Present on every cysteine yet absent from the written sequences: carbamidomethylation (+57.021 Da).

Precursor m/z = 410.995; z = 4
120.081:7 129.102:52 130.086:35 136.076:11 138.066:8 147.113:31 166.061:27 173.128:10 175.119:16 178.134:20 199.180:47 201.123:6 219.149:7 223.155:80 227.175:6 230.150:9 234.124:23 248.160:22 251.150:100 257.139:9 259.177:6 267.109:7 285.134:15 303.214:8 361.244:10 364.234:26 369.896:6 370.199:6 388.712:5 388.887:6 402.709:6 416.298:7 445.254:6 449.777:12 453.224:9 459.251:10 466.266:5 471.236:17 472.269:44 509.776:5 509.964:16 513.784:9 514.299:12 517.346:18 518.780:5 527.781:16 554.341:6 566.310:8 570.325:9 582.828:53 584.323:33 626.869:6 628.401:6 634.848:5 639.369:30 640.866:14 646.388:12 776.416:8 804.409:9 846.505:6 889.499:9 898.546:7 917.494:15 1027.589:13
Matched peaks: 147.113 [y1 +K], 248.160 [y2 +T], 361.244 [y3 +L], 628.401 [y6 +PGI], 898.546 [y8 +NR], 449.777 [y8 2+], 1027.589 [y9 +E], 514.299 [y9 2+], 582.828 [y10 2+ +H], 388.887 [y10 3+], 639.369 [y11 2+ +I], 472.269 [y12 3+ +H], 509.964 [y13 3+ +L], 227.175 [b2 +LL], 364.234 [b3 +H], 584.323 [b10 2+], 640.866 [b11 2+ +I], 129.102 [y1-H2O], 130.086 [y1-NH3], 230.150 [y2-H2O], 199.180 [a2], 223.155 [internal LH-CO], 251.150 [internal LH], 267.109 [internal HE]
Sequences that fit:
* LLHIHENRPGILTK 99%
Modifications: none | Monoisotopic mass: 1639.9522 Da | Explained intensity: 63% | Source protein: D-3-phosphoglycerate dehydrogenase (serA, B6EKP8) | Location: 341-354 | Taxon: Aliivibrio salmonicida | Observed mass: 1639.951 Da

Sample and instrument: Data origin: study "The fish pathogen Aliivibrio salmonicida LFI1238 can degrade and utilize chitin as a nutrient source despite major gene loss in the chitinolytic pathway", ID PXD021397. Sample species: Aliivibrio salmonicida LFI1238. Conditions of this sample: strain: LFI1238; medium: minimal medium with 1% beta-chitin as sole carbon source; time: mid-exponential phase. The proteins were cleaved with trypsin. Instrument: Q Exactive, HCD.